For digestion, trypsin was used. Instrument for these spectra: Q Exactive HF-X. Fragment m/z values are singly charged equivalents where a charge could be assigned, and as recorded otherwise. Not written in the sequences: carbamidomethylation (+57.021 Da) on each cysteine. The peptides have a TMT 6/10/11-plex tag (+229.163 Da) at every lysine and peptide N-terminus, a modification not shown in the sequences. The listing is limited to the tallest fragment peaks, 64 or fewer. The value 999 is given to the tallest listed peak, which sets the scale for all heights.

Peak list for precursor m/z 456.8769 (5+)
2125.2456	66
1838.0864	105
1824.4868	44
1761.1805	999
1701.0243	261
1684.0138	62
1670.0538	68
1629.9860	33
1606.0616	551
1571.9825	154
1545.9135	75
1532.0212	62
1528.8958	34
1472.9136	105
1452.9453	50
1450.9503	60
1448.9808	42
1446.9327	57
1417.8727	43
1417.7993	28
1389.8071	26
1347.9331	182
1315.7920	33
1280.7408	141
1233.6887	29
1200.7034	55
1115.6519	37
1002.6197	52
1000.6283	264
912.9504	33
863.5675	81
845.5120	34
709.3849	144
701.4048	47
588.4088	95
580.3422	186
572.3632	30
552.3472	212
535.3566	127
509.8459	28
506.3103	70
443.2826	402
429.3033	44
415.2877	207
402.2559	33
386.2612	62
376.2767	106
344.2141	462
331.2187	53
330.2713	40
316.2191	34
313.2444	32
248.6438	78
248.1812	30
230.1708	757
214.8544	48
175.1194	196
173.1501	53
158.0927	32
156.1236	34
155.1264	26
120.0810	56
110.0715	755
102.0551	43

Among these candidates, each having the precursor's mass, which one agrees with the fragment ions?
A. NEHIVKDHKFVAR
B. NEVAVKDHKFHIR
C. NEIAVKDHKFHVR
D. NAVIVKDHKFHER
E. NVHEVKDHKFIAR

E. b and y ions matched: 2 for A, 2 for B, 2 for C, 2 for D and 15 for E.

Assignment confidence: almost certain
Peak annotations:
m/z 230.1708: whole tag
m/z 110.0715: imm H
m/z 344.2141: b1
m/z 443.2826: b2
m/z 1000.6283: y6
m/z 1701.0243: y10
m/z 552.3472: a3
m/z 415.2877: a2
m/z 175.1194: y1
m/z 580.3422: b3
m/z 1571.9825: y9
m/z 709.3849: b4
m/z 1280.7408: b7
m/z 1838.0864: y11
m/z 1472.9136: y8
m/z 863.5675: y5
m/z 506.3103: y4
m/z 1684.0138: y10-NH3
m/z 120.0810: imm F
m/z 701.4048: internal EVKD
m/z 102.0551: imm E
m/z 1115.6519: y7
m/z 316.2191: a1
m/z 158.0927: y1-NH3
m/z 572.3632: internal VKD
m/z 1417.7993: b8
m/z 1389.8071: a8